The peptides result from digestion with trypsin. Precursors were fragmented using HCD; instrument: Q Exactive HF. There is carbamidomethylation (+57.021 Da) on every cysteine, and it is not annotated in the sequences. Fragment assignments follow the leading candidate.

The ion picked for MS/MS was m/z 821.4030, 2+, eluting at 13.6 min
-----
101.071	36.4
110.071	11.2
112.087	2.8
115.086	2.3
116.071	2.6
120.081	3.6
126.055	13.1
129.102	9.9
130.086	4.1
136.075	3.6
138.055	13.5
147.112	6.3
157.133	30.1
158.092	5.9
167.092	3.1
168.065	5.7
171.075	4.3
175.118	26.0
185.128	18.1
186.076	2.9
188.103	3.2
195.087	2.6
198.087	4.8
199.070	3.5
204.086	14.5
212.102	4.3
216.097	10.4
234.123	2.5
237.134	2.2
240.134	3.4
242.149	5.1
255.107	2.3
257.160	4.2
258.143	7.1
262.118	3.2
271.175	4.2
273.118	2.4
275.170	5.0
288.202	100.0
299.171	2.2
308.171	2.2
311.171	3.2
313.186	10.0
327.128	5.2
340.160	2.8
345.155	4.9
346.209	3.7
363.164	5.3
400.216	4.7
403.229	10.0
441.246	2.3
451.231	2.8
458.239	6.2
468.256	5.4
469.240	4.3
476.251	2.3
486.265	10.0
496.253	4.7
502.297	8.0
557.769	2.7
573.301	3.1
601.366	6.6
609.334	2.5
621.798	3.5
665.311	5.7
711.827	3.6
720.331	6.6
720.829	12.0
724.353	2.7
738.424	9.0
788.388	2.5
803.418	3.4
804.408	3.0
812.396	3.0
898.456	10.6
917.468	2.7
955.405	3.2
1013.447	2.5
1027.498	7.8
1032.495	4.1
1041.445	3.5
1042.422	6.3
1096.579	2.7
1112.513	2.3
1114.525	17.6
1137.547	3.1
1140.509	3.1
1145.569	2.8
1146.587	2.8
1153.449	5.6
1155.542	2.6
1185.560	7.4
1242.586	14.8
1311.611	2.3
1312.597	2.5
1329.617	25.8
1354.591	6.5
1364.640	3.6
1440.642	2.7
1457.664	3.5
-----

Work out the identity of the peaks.
175.118 is y1, 288.202 is y2, 403.229 is y3, 502.297 is y4, 601.366 is y5, 738.424 is y6, 898.456 is y7, 1027.498 is y8, 1114.525 is y9, 557.769 is y9 2+, 1185.560 is y10, 1242.586 is y11, 621.798 is y11 2+, 1329.617 is y12, 665.311 is y12 2+, 1457.664 is y13, 185.128 is b2, 313.186 is b3, 400.216 is b4, 1041.445 is b10, 1140.509 is b11, 1354.591 is b13, 158.092 is y1-NH3, 271.175 is y2-NH3, 1311.611 is y12-H2O, 1312.597 is y12-NH3, 1440.642 is y13-NH3, 720.331 is y13-H2O 2+, 720.829 is y13-NH3 2+, 157.133 is a2, 1013.447 is a10, 1112.513 is a11, 812.396 is parent-H2O 2+, 188.103 is internal QS-CO, 198.087 is internal QS-H2O, 216.097 is internal QS, 237.134 is internal HV, 242.149 is internal LQ, 255.107 is internal QSG-H2O, 273.118 is internal QSG, 451.231 is internal HVVD, 101.071 is Q immonium, 110.071 is H immonium, 112.087 is R-NH3 immonium

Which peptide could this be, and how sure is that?
ALQSGASECHVVDLR
ID confidence: secure, 99%